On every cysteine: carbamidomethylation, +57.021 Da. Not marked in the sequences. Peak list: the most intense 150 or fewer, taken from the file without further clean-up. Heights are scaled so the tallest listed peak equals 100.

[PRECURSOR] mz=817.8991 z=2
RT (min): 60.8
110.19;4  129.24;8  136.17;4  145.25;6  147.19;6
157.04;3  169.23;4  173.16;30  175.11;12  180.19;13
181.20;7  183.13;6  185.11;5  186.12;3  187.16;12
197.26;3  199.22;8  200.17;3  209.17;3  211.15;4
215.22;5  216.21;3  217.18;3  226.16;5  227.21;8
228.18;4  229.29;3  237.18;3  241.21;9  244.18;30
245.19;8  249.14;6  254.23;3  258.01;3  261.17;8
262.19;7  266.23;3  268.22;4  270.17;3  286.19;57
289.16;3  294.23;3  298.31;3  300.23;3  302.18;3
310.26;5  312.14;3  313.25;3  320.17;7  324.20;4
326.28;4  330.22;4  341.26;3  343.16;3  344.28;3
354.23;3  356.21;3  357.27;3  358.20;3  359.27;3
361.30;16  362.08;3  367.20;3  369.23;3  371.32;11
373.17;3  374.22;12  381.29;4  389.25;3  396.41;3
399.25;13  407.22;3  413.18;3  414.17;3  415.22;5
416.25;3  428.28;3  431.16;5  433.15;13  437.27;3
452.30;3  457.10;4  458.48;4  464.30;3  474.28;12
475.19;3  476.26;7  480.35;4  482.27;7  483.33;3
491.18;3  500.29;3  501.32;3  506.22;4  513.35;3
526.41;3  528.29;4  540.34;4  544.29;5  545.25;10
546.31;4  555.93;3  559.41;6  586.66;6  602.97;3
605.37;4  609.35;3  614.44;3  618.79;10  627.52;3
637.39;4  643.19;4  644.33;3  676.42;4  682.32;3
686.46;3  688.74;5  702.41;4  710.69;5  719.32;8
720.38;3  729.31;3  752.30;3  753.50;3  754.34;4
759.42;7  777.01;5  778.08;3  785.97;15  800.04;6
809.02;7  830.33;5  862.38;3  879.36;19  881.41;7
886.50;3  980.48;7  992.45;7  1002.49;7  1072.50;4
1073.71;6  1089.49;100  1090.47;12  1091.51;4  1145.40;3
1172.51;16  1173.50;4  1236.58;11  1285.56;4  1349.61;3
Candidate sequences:
  TALIM[Oxidation]PICNEDVSR - very strong
Modified residues: oxidation on M5; Calculated mass: 1633.7804 Da; Error: +2.0 ppm; Matched intensity: 41%; Backbone bonds with an ion: 12 of 13; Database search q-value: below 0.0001; Residues whose order the peaks leave open: T1-A2
Fragment assignments:
mz,ion
1089.49,y9
286.19,b3
244.18,y2-18
173.16,b2
879.36,y7
361.30,y3
399.25,b4
175.11,y1
1090.47,y9 isotope
371.32,a4
1236.58,y10
618.79,y10^2+
545.25,y9^2+
719.32,y6
476.26,y4
992.45,y8
262.19,y2
1072.50,y9-17
605.37,y5
268.22,b3-18
381.29,b4-18
528.29,b5-18
343.16,y3-18
1349.61,y11
720.38,y6 isotope
862.38,y7-17

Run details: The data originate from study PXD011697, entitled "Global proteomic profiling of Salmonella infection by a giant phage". The sample is from Salmonella phage SPN3US. Sample conditions: material: cells; medium: M9CA medium with glucose. Proteolytic enzyme: trypsin. Which instrument? Orbitrap Fusion Lumos. The fragment scans are low resolution (about ±0.5 m/z).